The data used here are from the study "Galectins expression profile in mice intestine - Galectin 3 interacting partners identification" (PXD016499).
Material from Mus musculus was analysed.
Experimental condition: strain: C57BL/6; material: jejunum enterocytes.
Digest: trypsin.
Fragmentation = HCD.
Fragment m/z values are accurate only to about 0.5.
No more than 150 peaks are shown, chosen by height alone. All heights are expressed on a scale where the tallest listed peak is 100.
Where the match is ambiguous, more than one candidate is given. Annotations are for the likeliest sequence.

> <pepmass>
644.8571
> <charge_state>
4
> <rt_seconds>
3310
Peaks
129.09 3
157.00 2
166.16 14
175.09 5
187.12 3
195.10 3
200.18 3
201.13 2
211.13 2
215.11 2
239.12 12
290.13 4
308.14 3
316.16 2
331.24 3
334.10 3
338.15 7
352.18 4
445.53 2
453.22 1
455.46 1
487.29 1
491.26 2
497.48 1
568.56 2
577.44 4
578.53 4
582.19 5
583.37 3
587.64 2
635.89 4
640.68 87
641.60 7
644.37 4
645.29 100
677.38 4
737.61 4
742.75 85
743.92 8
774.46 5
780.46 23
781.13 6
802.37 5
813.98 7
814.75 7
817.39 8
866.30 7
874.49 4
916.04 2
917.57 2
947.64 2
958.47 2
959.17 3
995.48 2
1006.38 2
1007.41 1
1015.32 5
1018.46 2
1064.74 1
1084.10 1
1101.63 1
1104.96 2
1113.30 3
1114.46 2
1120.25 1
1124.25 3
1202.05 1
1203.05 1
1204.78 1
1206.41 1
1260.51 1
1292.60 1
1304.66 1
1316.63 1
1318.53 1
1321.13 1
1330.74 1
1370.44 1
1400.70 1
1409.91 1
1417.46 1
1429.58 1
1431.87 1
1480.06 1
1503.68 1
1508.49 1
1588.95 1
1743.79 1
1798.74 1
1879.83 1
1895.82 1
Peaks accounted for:
175.09	y1
331.24	y2
166.16	y2^2
817.39	y7
577.44	y15^3
958.47	y17^2
1113.30	y20^2
780.46	y21^3
813.98	y22^3
239.12	b2
352.18	b3
157.00	y1-H2O
334.10	b3-H2O
211.13	a2
742.75	y13^2 or y20^3
640.68	precursor-H2O^4
Rank 1: HTIPVLGEFVSRPVNIAQATDRR
Confidence: high, 99%
Modifications: none | Theoretical neutral mass: 2575.3983 Da | Precursor mass error: +0.4 ppm | Share of listed intensity explained: 50% | Source protein: Unconventional myosin-VIIb (Myo7b, Q99MZ6) | Protein positions: 373-395 | Precursor neutral mass: 2575.399 Da | Residues the ladder does not order: P4-L6, G7-E8, F9-I16, A17-D21